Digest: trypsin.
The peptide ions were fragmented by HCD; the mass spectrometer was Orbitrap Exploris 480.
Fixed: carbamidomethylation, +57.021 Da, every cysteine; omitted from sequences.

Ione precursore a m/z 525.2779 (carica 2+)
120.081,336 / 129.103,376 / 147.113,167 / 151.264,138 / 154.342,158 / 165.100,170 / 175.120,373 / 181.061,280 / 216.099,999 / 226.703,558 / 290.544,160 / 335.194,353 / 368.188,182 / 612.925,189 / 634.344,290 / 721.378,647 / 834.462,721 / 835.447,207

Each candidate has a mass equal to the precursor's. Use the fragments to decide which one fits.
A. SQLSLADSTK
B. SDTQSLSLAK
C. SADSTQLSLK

Best fit: A
How many b and y ions match? 6 for A, 1 for B and 1 for C.

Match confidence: 0.99
Peak labels:
147.113 → y(1)
335.194 → y(3)
634.344 → y(6)
721.378 → y(7)
834.462 → y(8)
216.099 → b(2)
129.103 → y(1)-H2O